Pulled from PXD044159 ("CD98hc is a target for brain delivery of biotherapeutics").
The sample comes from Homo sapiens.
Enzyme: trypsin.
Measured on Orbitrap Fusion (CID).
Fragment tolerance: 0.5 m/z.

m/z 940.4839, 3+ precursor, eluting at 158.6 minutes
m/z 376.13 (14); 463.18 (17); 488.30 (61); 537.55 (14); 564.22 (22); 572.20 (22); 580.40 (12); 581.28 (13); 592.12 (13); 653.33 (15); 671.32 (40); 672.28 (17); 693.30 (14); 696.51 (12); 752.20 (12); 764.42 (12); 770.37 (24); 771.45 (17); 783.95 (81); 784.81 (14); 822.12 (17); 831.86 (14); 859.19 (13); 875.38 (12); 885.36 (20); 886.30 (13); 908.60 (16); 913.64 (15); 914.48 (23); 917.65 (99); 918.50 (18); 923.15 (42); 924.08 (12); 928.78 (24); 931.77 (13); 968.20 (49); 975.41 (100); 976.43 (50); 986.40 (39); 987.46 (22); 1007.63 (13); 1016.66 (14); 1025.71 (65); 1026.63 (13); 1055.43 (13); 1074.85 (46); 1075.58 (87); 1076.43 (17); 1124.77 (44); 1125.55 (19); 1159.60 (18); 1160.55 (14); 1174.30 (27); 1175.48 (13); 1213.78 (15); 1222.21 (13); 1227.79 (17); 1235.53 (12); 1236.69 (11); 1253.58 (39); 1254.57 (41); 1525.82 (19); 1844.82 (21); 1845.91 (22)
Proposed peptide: ETELVVVDTPGIFDTEVPNAETSK[+229.1629] (confidence 0.99)
Modified residues: a TMT 6/10/11-plex tag on K24
Elemental formula: C121[13C]4H200N27[15N]O45
Calculated monoisotopic mass: 2818.4327 Da
Mass error: -1.0 ppm
Bonds covered: 13 of 23
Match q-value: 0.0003
Protein match: GTPase IMAP family member 4 (GIMAP4, Q9NUV9)
Position in protein: 78-101
Measured neutral mass: 2818.430 Da
Stretches of unproven order: E1-L4, P10-I12, F13-V17, P18-N19
Fragment matches: 376.13: y1, 463.18: y2, 488.30: y7++, 564.22: y3, 572.20: b5, 653.33: b6-H2O or y10++, 671.32: b6, 672.28: b6 iso1, 693.30: y4, 764.42: y5, 770.37: b7, 783.95: y12++, 831.86: y13-NH3++ or y13-H2O++, 885.36: b8, 886.30: b8 iso1, 908.60: y15-H2O++, 917.65: y15++, 923.15: b17++, 968.20: y16++, 975.41: y7, 976.43: y7 iso1, 986.40: b9, 987.46: b9 iso1, 1016.66: y17-H2O++, 1025.71: y17++, 1074.85: y18++, 1124.77: y19++, 1174.30: y20++, 1235.53: b12-H2O, 1253.58: b12, 1844.82: b17, 1845.91: b17 iso1